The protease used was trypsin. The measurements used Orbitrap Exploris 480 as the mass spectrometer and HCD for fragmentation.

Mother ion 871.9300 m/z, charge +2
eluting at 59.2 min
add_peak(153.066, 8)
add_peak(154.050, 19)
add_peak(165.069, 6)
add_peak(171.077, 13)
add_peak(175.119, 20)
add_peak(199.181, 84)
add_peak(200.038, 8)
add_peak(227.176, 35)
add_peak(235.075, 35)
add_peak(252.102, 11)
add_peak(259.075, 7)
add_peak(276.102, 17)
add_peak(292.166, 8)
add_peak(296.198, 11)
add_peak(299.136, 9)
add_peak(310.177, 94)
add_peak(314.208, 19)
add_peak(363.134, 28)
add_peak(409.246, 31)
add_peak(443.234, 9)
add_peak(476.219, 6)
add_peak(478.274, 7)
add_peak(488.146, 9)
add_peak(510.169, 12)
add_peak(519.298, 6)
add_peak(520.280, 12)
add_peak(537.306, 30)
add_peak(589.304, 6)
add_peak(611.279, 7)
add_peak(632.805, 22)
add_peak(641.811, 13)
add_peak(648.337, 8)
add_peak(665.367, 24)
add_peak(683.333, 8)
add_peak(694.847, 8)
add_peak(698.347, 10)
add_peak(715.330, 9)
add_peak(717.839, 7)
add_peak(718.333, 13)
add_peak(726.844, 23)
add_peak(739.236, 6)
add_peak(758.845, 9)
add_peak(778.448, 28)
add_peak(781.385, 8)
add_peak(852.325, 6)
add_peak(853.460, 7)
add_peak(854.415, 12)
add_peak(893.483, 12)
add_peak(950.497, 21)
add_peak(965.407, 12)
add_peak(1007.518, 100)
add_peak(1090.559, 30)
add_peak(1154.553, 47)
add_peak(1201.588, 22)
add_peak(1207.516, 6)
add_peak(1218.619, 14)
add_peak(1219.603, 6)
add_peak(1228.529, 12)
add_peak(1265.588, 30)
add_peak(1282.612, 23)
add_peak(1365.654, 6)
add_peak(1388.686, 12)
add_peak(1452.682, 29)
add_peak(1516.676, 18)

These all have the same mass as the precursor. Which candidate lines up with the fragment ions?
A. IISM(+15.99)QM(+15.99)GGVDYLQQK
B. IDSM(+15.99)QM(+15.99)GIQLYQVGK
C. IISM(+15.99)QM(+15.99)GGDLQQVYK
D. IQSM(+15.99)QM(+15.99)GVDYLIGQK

(C)

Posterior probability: 0.99
What each peak is: 199.18 a2, 227.18 b2, 235.08 int SM(+15.99), 276.10 int M(+15.99)Q, 292.17 y2-18, 296.20 b3-18, 310.18 y2, 314.21 b3, 363.13 int SM(+15.99)Q, 409.25 y3, 443.23 b4-18, 476.22 int ISM(+15.99)Q, 510.17 int SM(+15.99)QM(+15.99), 519.30 y4-18, 520.28 y4-17, 537.31 y4, 589.30 b5, 632.81 y11-18^2, 641.81 y11^2, 648.34 y5-17, 665.37 y5, 683.33 y12-64^2, 715.33 y12^2, 718.33 b6-18, 726.84 y13-64^2, 758.85 y13^2, 778.45 y6, 893.48 y7, 950.50 y8, 965.41 b9, 1007.52 y9, 1090.56 y10-64, 1154.55 y10, 1218.62 y11-64, 1265.59 y11-17, 1282.61 y11, 1365.65 y12-64, 1452.68 y13-64, 1516.68 y13